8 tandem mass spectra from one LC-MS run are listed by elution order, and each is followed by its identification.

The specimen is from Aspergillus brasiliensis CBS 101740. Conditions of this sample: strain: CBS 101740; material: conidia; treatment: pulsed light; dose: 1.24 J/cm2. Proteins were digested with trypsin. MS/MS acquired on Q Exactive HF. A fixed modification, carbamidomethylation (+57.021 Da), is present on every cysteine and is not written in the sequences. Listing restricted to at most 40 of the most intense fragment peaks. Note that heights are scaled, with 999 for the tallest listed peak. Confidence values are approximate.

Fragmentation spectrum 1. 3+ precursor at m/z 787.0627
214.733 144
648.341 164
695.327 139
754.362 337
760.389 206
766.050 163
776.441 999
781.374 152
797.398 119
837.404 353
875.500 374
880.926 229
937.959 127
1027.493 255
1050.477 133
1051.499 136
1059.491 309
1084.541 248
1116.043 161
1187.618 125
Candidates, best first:
  KLEDLSPSTHNM(ox)DVPNVYRK: 0.90
Cleavages seen: 6 of 19
Source protein: Eukaryotic translation initiation factor 5A (ASPBRDRAFT_40413, A0A1L9UUD4)
Fragment annotation:
ion	m/z
y6	776.441
parent-NH3+++	781.374
y14++	837.404
y7	875.500
y15++	880.926
y18-CH4SO++	1027.493
y18-H2O++	1050.477
y18++	1059.491
y19++	1116.043
y10-CH4SO	1187.618

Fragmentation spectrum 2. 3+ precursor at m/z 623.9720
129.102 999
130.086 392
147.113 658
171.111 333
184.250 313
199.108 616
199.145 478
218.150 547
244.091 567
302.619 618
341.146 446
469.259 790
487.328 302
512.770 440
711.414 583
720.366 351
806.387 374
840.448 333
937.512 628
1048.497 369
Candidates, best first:
  TPNEAAFDSPESHIGVAK: 0.90
Cleavages seen: 8 of 17
Source protein: Cystathionine beta-synthase (ASPBRDRAFT_135619, A0A1L9U784)
Fragment annotation:
ion	m/z
y1-H2O	129.102
y1-NH3	130.086
y1	147.113
a2	171.111
b2	199.108
y2	218.150
internal-NE	244.091
internal-PNE	341.146
y9++	469.259
y5	487.328
y10++	512.770
y7	711.414
y8	840.448
y9	937.512

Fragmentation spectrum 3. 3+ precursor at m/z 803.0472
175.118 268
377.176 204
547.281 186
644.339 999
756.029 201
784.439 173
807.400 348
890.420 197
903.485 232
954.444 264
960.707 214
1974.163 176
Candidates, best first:
  KDLYGNIVM(ox)SGGTTM(ox)YPGISDR: 0.90
Cleavages seen: 7 of 21
Source protein: Actin, gamma (ASPBRDRAFT_46489, A0A1L9UBY1)
Fragment annotation:
ion	m/z
y1	175.118
y3	377.176
y5	547.281
y6	644.339
y7	807.400
b8	903.485
y8	954.444

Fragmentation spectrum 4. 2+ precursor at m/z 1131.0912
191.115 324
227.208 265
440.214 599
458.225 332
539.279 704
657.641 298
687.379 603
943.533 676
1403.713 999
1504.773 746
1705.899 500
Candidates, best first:
  (ac)-SVQTVSITPFTDQKPGTSGLR: 0.90
Cleavages seen: 4 of 20
Source protein: Phosphoglucomutase (ASPBRDRAFT_26569, A0A1L9UWS2)
Fragment annotation:
ion	m/z
b4-H2O	440.214
b4	458.225
b5-H2O	539.279
y7	687.379
y9	943.533
y14	1504.773

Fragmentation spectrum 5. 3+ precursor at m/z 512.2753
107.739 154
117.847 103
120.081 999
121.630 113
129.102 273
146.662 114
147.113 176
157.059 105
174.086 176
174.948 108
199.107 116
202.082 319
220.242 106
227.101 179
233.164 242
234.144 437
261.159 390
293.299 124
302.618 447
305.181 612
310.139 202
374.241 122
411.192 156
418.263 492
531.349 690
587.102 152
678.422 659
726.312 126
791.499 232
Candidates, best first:
  NSNPETTLFLIASK: 0.99
Cleavages seen: 8 of 13
Source protein: Glucose-6-phosphate isomerase (ASPBRDRAFT_43188, A0A1L9UJF7)
Fragment annotation:
ion	m/z
imm F	120.081
y1-H2O	129.102
y1	147.113
a2	174.086
internal-PE-CO	199.107
b2	202.082
internal-PE	227.101
internal-LF-CO	233.164
y2	234.144
internal-LF	261.159
y3	305.181
internal-LFL	374.241
y4	418.263
y5	531.349
y6	678.422
b7-H2O	726.312
y7	791.499

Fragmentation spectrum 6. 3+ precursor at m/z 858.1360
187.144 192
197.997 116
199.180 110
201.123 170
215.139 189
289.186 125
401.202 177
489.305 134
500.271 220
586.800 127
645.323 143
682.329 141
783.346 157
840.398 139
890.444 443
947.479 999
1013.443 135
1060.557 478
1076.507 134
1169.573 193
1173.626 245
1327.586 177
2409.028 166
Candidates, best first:
  TLDAVVSAAQSGSIVIIGGGDTATVAAK: 0.90
Cleavages seen: 7 of 27
Source protein: Phosphoglycerate kinase (ASPBRDRAFT_121608, A0A1L9UQT3)
Fragment annotation:
ion	m/z
a2	187.144
y2-NH3	201.123
b2	215.139
y3	289.186
b4	401.202
y5	489.305
b5	500.271
y11	947.479
y12	1060.557
b13-H2O	1169.573

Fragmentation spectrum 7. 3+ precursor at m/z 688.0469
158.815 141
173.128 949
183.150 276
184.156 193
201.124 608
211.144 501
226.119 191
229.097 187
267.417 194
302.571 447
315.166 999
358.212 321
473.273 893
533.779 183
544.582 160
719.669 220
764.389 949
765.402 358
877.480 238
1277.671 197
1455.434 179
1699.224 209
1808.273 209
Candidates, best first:
  SINLPLFPTTTIGSFPQTK: 0.90
Cleavages seen: 6 of 18
Source protein: 5-methyltetrahydropteroyltriglutamate--homocysteine S-methyltransferase (ASPBRDRAFT_31046, A0A1L9UI03)
Fragment annotation:
ion	m/z
a2	173.128
internal-LP-CO	183.150
b2	201.124
internal-LP	211.144
internal-PQ	226.119
b3	315.166
y3-H2O	358.212
y4	473.273
y7	764.389
y8	877.480
y12	1277.671

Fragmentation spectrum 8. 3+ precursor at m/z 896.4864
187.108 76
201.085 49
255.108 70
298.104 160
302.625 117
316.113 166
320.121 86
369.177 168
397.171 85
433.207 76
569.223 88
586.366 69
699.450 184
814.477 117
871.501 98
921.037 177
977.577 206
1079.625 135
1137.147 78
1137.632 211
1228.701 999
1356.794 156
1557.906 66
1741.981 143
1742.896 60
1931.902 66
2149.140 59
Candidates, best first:
  EADVDGFLVGGASLKPAFVDIINARL: 0.90
Cleavages seen: 12 of 25
Source protein: Triosephosphate isomerase (ASPBRDRAFT_165916, A0A1L9UZR2)
Fragment annotation:
ion	m/z
b2	201.085
b3-H2O	298.104
b3	316.113
internal-DGF	320.121
b4-H2O	397.171
internal-DGFL	433.207
b6-H2O	569.223
y5	586.366
y6	699.450
y7	814.477
y17++	871.501
y18++	921.037
y19++	977.577
y21++	1079.625
y22++	1137.147
y11	1228.701
y12	1356.794
y17	1741.981